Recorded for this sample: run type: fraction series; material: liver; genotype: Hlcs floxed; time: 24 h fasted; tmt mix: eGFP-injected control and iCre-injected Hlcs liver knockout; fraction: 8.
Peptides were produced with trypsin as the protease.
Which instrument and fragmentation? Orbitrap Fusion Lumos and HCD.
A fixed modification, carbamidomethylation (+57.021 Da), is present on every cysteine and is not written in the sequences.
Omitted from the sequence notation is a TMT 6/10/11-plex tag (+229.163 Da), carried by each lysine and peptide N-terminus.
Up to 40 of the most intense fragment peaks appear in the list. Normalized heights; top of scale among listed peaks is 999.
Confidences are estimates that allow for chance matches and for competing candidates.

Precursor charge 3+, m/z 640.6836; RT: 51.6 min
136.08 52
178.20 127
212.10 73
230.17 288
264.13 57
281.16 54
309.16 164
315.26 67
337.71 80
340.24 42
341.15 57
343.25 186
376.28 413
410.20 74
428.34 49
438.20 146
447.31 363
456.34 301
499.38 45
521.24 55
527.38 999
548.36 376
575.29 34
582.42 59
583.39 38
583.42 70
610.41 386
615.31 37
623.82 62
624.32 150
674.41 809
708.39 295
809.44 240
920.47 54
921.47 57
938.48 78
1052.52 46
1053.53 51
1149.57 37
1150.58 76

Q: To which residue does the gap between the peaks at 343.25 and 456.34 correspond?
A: The two peaks differ by 113.09; this matches leucine or isoleucine (L/I), residue mass 113.08.

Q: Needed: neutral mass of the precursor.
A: The value is 1919.029 Da, the product of (m/z − 1.00728) and 3.

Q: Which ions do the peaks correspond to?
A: internal-PN 212.10; cleaved tag 230.17; internal-PPN 309.16; a1 315.26; internal-PNE 341.15; b1 343.25; y1 376.28; a2 428.34; internal-PPNE 438.20; y2 447.31; b2 456.34; a3 499.38; b3 527.38; y3 548.36; y8++ 575.29; b4-CH4SO 610.41; y9-NH3++ 615.31; y9++ 623.82; b4 674.41; y4 708.39; y5 809.44; y6-H2O 920.47; y6-H2O isotope 921.47; y6 938.48; y7 1052.52; y7 isotope 1053.53; y8 1149.57

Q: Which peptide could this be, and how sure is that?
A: LLAM[Oxidation]PPNETCTAK
Confidence in the match: 99%

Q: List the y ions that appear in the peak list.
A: y1, y2, y3, y4, y5, y6, y7, y8 and y9.